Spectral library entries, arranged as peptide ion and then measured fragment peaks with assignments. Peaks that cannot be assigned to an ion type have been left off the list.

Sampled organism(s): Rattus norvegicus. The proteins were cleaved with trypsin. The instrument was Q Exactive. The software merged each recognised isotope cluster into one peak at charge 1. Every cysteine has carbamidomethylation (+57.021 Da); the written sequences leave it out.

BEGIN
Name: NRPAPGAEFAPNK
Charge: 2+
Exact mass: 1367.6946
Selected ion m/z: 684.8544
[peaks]
(120.081,0.29) "immonium F"
(129.102,0.28) "y1-H2O"
(130.086,0.09) "y1-NH3"
(147.112,0.14) "y1"
(226.119,0.05) "int(APG)"
(244.129,0.09) "y2-NH3"
(254.124,0.14) "b2-NH3"
(261.156,0.15) "y2"
(271.151,0.16) "b2"
(323.171,0.09) "int(PAPG)"
(332.679,0.05) "b7 2+"
(340.197,0.10) "y3-H2O"
(341.180,0.22) "y3-NH3"
(355.159,0.05) "int(PGAE)"
(358.207,0.86) "y3"
(429.243,0.11) "y4"
(439.238,0.06) "b4"
(593.317,0.04) "b6"
(664.348,0.06) "b7"
(765.400,0.05) "a8"
(793.393,0.54) "b8"
(912.459,0.17) "y9-H2O"
(930.459,0.06) "y9"
(940.462,0.25) "b9"
(983.502,1.00) "y10-H2O"
(1011.497,0.88) "b10"
(1098.552,0.05) "y11"
(1222.583,0.08) "b12"
(1368.698,0.75) "precursor"
END
Est. probability: 0.99